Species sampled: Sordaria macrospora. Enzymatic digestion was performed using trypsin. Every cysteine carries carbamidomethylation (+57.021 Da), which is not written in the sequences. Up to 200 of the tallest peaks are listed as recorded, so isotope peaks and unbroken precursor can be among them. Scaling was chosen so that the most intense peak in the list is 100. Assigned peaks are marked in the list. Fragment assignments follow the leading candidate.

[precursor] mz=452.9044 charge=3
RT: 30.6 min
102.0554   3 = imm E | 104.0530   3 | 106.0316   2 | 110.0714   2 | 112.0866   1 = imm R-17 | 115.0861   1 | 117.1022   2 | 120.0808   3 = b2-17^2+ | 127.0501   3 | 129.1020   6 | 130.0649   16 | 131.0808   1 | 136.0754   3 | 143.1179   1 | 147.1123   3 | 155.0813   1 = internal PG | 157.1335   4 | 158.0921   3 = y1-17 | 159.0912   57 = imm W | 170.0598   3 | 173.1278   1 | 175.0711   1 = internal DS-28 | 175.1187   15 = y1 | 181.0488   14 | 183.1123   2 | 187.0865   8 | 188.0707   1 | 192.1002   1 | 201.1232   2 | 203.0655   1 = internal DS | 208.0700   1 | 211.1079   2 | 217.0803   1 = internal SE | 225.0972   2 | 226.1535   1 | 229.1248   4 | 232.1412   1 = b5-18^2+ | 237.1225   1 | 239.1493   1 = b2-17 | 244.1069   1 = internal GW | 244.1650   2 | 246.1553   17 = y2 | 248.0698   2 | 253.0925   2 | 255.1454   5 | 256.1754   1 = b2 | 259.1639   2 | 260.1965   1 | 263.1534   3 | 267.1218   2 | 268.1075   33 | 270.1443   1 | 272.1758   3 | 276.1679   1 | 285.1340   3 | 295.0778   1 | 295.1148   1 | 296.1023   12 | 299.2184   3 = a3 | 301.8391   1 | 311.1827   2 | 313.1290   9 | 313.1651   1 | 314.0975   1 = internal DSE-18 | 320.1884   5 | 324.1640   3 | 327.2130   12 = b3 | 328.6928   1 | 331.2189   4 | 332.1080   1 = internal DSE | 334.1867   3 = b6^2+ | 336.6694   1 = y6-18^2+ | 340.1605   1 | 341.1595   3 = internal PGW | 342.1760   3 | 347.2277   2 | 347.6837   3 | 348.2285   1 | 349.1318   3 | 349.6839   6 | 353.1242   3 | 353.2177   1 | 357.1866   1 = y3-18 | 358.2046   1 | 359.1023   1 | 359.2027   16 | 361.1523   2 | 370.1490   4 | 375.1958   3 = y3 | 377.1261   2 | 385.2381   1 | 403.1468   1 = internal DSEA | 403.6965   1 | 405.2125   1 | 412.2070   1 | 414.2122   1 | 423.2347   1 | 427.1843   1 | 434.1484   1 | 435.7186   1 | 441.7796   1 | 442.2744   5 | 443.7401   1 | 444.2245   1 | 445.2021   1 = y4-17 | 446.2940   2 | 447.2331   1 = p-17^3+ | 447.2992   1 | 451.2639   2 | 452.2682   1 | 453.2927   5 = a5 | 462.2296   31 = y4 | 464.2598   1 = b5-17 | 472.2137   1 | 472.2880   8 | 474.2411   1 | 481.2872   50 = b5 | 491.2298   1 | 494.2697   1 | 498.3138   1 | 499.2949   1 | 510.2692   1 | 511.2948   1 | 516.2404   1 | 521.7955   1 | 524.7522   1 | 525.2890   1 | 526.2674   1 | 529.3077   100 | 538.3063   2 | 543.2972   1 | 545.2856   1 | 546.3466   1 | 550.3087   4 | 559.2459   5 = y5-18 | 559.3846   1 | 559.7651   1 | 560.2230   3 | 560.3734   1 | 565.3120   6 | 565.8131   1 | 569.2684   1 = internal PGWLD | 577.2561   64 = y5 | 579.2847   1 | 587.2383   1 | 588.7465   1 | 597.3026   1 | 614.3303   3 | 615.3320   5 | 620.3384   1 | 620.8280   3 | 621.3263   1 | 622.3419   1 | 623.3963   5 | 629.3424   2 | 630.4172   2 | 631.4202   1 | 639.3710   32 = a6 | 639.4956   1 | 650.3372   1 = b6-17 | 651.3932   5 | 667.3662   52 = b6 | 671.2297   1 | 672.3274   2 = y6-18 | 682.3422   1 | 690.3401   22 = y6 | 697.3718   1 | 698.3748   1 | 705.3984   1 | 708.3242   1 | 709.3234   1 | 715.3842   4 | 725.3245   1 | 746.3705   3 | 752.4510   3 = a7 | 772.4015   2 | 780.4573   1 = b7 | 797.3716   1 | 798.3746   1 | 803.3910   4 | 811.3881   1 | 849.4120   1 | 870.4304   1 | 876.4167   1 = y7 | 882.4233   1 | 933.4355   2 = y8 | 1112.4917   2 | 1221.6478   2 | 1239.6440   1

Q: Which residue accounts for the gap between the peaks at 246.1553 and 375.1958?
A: It works out to 129.0405, which fits glutamate (E) (residue mass 129.0426).

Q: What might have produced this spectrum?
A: RVAPGWLDSEAR
Confidence: almost certain, 99%

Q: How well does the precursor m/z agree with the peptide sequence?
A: The theoretical m/z is 452.9055, which gives an error of -2.4 ppm.

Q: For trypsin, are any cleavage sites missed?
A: No cut occurred after R1, so the count is 1.